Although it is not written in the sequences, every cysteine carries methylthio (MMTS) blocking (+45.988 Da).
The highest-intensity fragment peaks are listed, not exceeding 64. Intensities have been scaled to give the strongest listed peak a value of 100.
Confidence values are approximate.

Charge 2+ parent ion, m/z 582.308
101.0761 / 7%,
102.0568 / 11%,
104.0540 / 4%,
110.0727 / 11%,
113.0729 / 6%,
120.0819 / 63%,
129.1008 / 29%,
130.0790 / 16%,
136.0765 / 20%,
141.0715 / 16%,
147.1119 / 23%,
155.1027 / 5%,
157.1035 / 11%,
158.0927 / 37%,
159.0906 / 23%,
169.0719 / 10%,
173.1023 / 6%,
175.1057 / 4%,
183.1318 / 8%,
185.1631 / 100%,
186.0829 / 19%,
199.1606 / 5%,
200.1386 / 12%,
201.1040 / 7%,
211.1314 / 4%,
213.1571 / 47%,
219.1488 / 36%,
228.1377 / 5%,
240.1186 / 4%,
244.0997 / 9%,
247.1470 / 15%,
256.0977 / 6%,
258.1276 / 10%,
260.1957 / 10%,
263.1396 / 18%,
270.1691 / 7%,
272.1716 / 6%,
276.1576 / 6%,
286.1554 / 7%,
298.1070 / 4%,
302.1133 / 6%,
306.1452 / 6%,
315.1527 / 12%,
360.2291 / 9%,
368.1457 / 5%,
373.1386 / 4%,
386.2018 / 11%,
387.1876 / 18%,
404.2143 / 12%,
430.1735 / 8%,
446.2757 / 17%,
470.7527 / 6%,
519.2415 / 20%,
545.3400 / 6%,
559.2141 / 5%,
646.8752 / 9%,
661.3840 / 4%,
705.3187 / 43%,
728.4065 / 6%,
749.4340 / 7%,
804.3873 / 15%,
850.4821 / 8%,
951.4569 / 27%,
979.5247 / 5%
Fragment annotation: 147.1119 (y1), 276.1576 (y2), 404.2143 (y3), 519.2415 (y4), 705.3187 (y5), 804.3873 (y6), 951.4569 (y7), 213.1571 (b2), 360.2291 (b3), 129.1008 (y1-H2O), 386.2018 (y3-H2O), 387.1876 (y3-NH3), 185.1631 (a2), 286.1554 (internal VW), 302.1133 (internal WD), 430.1735 (internal WDQ), 559.2141 (internal WDQE), 120.0819 (imm F), 159.0906 (imm W)
Peptide: LVFVWDQEK
Confidence in the match: very strong, 99%
Lower-ranked matches: none
Mods: none
Elemental formula: C56H82N12O15
Monoisotopic mass: 1162.6023 Da
Intensity explained: 51%
Precursor neutral mass: 1162.601 Da
Order not shown by the fragments: L1-V2

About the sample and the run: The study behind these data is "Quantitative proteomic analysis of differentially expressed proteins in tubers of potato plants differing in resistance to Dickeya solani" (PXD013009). This one is from Solanum tuberosum. Experimental condition: material: tuber tissue. Digestion enzyme: trypsin. The mass spectrometer used for acquisition was Q Exactive.